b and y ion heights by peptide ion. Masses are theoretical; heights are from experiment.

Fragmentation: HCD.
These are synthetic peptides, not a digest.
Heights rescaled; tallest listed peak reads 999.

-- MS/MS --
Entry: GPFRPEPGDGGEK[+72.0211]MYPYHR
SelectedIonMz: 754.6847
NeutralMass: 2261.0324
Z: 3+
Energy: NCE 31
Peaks
155.081; 114 "b2"
175.119; 394 "y1"
286.651; 286 "y4^2"
312.178; 162 "y2"
368.182; 84 "y5^2"
433.703; 21 "y6^2"
458.251; 213 "b4"
475.241; 105 "y3"
477.227; 81 "b9^2"
505.738; 46 "b10^2"
533.761; 57 "y7^2"
534.249; 174 "b11^2"
572.294; 999 "y4"
598.282; 103 "y8^2"
598.770; 28 "b12^2"
626.793; 51 "y9^2"
655.303; 40 "y10^2"
684.346; 136 "b6"
698.828; 199 "b13^2"
712.817; 2 "y11^2"
735.357; 509 "y5"
764.348; 83 "b14^2"
789.854; 15 "y13^2"
838.421; 71 "b8"
845.880; 23 "b15^2"
854.375; 11 "y14^2"
866.398; 473 "y6"
902.902; 3 "y15^2"
953.448; 134 "b9"
1010.469; 64 "b10"
1044.468; 10 "b18^2"
1054.486; 44 "y17^2"
1066.514; 124 "y7"
1067.490; 121 "b11"
1195.556; 60 "y8"
1196.533; 139 "b12"
1309.599; 11 "y10"
1396.649; 108 "b13"
1424.626; 12 "y11"
1481.648; 8 "y12"
1527.690; 23 "b14"

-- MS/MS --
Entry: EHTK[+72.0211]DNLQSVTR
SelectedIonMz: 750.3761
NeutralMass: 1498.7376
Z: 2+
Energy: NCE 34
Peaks
175.119; 999 "y1"
267.109; 620 "b2"
276.167; 147 "y2"
368.156; 80 "b3"
375.235; 63 "y3"
462.267; 115 "y4"
590.326; 97 "y5"
817.453; 140 "y7"
932.480; 244 "y8"
1132.596; 82 "y9"
1233.643; 195 "y10"

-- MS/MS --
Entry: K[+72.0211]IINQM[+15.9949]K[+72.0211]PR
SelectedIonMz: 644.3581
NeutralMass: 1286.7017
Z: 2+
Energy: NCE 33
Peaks
175.119; 105 "y1"
272.172; 254 "y2"
314.207; 480 "b2"
374.195; 11 "y5^2"
427.292; 123 "b3"
431.216; 20 "y6^2"
472.288; 126 "y3"
487.758; 45 "y7^2"
541.334; 20 "b4"
619.323; 133 "y4"
747.382; 166 "y5"
816.428; 16 "b6"
861.425; 620 "y6"
974.509; 999 "y7"
1016.544; 14 "b7"
1087.593; 153 "y8"

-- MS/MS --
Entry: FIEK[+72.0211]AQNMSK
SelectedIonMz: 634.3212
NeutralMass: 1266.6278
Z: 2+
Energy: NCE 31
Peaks
147.113; 414 "y1"
234.145; 339 "y2"
261.160; 441 "b2"
365.185; 315 "y3"
390.202; 128 "b3"
479.228; 242 "y4"
504.245; 162 "y8^2"
560.787; 26 "y9^2"
607.287; 236 "y5"
661.356; 37 "b5"
678.324; 505 "y6"
789.414; 36 "b6"
878.440; 433 "y7"
1007.483; 999 "y8"
1034.498; 72 "b8"
1120.567; 49 "y9"